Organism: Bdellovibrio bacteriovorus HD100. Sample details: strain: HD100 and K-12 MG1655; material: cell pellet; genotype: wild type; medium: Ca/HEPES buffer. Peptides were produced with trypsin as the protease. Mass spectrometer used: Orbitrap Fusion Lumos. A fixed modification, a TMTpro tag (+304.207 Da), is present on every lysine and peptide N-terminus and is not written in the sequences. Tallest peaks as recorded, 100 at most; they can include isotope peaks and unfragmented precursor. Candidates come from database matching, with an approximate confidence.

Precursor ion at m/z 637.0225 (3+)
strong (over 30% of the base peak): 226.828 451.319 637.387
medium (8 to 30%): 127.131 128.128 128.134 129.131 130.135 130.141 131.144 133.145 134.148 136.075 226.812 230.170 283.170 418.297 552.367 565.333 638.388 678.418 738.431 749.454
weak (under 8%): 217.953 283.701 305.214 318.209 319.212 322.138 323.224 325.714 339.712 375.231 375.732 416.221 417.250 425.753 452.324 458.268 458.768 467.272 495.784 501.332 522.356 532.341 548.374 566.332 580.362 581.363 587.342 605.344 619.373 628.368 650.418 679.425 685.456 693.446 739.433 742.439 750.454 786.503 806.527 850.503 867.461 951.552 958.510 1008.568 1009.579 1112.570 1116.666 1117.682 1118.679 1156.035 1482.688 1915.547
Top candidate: IM(+15.99)IATTGYTGEK [0.99]
Molecular formula: C72[13C]14H143N15[15N]4O26S
Intensity explained: 55%
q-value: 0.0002
Taxon: Bdellovibrio bacteriovorus
Neutral mass: 1908.046 Da
Stretches of unproven order: T9-G10
Peak identities:
y1 451.319
y2 580.362
y4 738.431
y6 958.510
b1 418.297
b2 565.333
b3 678.418
b4 749.454
b5 850.503
b6 951.552
b7 1008.568
y3-H2O 619.373
b2-CH4SO 501.332
b4-CH4SO 685.456
b5-CH4SO 786.503
a3 650.418
TGY internal 322.138
immonium Y 136.075
cleaved tag 305.214
reporter 127.131
reporter 128.128
reporter 128.134
reporter 129.131
reporter 130.135
reporter 130.141
reporter 131.144
reporter 133.145
reporter 134.148
y1 iso1 452.324
b2 iso1 566.332
y2 iso1 581.363
b3 iso1 679.425
y4 iso1 739.433
b4 iso1 750.454
b7 iso1 1009.579